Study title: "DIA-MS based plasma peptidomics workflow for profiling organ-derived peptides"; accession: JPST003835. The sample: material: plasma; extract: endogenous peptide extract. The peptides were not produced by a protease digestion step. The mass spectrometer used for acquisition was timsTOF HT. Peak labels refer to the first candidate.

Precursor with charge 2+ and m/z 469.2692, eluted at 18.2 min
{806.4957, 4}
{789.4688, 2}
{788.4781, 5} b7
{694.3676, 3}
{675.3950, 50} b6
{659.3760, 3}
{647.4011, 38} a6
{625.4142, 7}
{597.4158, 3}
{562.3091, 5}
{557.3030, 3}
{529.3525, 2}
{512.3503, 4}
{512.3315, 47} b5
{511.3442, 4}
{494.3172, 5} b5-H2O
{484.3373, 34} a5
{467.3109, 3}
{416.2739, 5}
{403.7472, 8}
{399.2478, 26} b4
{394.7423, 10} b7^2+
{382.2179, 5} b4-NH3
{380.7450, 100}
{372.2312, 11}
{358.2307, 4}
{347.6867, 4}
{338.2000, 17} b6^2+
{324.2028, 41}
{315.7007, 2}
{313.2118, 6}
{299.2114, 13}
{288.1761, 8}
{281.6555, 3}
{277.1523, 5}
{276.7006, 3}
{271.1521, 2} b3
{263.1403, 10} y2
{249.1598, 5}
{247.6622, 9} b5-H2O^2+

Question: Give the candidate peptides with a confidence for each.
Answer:
1. RGGKLYLM, 95%

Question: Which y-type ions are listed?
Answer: y2.

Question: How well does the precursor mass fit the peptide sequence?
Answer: The calculated m/z comes out at 469.2680, for an error of +2.5 ppm.

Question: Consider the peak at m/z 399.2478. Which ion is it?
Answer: The ion b4 accounts for m/z 399.2478: the first 4 residues (RGGK), charge 1+.

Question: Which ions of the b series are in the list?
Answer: b3, b4, b5, b6 and b7.